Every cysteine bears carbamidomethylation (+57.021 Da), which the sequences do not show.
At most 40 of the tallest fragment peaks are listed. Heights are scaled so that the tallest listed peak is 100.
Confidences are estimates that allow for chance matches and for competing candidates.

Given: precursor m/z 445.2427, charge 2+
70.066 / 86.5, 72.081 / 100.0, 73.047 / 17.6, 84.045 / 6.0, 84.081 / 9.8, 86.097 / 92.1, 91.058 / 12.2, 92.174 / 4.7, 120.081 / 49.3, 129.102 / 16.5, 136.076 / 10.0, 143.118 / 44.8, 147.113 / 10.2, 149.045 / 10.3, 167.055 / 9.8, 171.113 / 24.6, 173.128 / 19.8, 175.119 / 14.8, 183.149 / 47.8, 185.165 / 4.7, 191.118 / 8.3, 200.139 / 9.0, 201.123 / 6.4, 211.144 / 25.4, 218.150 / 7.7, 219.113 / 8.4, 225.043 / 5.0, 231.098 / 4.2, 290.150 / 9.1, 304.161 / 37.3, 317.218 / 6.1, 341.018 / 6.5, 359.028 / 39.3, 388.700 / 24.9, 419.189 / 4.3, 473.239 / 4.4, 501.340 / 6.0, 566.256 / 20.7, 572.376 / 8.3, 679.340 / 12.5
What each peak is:
m/z 70.066: imm(P)
m/z 84.045: imm(E-H2O)
m/z 86.097: imm(L/I)
m/z 120.081: imm(F)
m/z 175.119: y1
m/z 183.149: a2
m/z 211.144: b2
m/z 304.161: y2
m/z 388.700: y6++
m/z 419.189: y3
m/z 473.239: int(PLFD)
m/z 566.256: y4
m/z 679.340: y5
Sequences that fit:
#1 LPLFDER (99%)
Chemical formula: C41H64N10O12 | Theoretical neutral mass: 888.4705 Da | Explained intensity: 50% | Cleavages seen: 6 of 6 | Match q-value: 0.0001 | From protein: Primosomal replication protein N (VSAL_I1127, B6EJ81) | Residues: 31-37 | Taxon: Aliivibrio salmonicida | Observed mass: 888.471 Da

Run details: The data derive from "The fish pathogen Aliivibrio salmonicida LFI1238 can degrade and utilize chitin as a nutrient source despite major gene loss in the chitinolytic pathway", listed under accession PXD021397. Sample species: Aliivibrio salmonicida LFI1238. Proteolytic enzyme: trypsin. Acquisition details: instrument Q Exactive, fragmentation HCD.